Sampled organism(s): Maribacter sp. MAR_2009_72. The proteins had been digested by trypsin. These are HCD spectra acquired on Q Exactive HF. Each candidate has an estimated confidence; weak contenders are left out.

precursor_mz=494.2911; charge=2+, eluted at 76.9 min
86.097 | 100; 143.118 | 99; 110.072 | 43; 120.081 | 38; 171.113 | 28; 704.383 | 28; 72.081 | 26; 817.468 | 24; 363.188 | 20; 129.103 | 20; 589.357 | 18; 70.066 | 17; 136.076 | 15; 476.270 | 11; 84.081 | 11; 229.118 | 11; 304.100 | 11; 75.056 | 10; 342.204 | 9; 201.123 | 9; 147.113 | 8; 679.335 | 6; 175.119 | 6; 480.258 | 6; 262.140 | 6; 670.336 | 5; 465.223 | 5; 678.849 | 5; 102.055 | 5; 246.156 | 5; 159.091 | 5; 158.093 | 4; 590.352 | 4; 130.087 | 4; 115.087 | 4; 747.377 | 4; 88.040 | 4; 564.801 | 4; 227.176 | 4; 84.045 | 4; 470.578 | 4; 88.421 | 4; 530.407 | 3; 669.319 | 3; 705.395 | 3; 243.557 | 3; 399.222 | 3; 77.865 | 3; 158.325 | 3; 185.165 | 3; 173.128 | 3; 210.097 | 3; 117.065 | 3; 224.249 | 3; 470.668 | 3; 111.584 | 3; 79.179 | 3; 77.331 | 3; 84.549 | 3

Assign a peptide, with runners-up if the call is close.
GILDLLTDK
Probability: 0.99

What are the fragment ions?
{"y1+": 147.113, "y2+": 262.140, "y3+": 363.188, "y4+": 476.270, "y5+": 589.357, "y6+": 704.383, "y7+": 817.468, "b2+": 171.113, "b4+": 399.222, "y1-H2O+": 129.103, "y1-NH3+": 130.087, "a2+": 143.118, "int LD-CO": 201.123, "int IL": 227.176, "int LD": 229.118, "int ILD": 342.204, "imm K-NH3": 84.081, "imm L/I": 86.097, "imm D": 88.040}

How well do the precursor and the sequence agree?
With a calculated m/z of 494.2897, the error comes to +2.9 ppm.

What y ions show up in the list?
y1, y2, y3, y4, y5, y6 and y7.

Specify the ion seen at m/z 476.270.
Identity of m/z 476.270: y4+ - the last 4 residues (LTDK), charge 1+.

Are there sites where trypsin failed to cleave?
Missed sites: 0.